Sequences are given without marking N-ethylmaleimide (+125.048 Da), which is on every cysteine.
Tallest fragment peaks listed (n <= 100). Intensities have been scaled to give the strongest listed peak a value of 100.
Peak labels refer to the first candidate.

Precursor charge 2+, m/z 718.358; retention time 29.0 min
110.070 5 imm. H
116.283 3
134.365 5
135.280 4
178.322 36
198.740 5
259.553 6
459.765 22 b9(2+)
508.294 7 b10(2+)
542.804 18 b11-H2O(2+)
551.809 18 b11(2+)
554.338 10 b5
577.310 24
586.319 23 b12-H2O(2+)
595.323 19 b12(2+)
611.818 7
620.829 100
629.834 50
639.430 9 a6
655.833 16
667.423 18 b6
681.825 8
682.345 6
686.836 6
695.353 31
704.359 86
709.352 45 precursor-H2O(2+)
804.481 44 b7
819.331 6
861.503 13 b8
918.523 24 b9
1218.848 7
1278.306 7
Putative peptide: RVLGQLHGGPSSC
Confidence in the match: 0.99
PTMs: only the fixed ones
Bond coverage: 8 of 12
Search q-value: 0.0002
Precursor neutral mass: 1434.701 Da
Residues whose order the peaks leave open: R1-Q5

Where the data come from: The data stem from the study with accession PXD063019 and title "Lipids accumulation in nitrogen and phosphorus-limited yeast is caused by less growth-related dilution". The study covers Yarrowia lipolytica and Rhodotorula toruloides. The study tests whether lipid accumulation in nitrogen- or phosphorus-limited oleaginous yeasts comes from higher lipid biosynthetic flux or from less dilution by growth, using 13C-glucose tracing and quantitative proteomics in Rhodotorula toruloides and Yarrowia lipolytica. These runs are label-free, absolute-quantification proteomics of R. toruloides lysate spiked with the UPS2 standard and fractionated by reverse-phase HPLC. The sample: strain: IFO0880; material: cells; method: label-free data-dependent acquisition, Orbitrap Fusion Lumos. Proteolytic enzyme: trypsin. MS2 fragmentation method: HCD.